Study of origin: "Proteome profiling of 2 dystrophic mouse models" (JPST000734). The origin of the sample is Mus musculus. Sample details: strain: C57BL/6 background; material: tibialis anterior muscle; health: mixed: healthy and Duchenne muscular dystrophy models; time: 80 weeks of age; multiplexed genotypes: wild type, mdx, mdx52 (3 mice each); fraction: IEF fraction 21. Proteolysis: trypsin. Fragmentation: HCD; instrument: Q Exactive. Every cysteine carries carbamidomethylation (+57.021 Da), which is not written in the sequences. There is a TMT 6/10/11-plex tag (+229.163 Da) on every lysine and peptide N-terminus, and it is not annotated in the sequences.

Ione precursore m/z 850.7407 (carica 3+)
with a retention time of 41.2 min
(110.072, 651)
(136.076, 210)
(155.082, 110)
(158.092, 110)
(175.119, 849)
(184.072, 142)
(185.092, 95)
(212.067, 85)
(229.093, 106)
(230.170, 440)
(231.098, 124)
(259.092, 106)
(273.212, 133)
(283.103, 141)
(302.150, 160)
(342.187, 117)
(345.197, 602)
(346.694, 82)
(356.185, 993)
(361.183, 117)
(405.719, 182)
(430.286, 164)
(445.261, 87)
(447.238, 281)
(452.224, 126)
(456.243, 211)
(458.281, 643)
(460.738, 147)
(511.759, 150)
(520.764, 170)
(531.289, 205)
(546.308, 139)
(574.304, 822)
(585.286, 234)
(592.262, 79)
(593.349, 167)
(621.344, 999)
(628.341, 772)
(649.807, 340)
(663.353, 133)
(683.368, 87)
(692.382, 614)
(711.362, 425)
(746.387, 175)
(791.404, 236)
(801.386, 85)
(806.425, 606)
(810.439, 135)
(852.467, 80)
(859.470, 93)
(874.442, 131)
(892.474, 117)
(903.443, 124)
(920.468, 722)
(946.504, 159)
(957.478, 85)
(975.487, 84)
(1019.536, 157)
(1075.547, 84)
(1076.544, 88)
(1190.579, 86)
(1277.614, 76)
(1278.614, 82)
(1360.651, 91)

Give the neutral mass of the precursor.
It is 2549.200 Da, since (m/z − 1.00728) × 3 gives that value.

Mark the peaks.
immonium H: 110.072
whole tag: 230.170
a1: 273.212
b5^2+: 356.185
b6^2+: 405.719
b3: 445.261
b7-H2O^2+: 447.238
b7^2+: 456.243
b8-H2O^2+: 511.759
b8^2+: 520.764
a4: 546.308
b4: 574.304
b9^2+: 585.286
b10^2+: 649.807
y4: 663.353
a5: 683.368
b5: 711.362
y5-CH4SO: 746.387
y6-CH4SO: 859.470
y7-CH4SO: 946.504
y8-CH4SO: 1075.547
y8-CH4SO isotope: 1076.544

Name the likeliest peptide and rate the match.
ASGEHVTEEEIESLM[+15.9949]KDGD 90%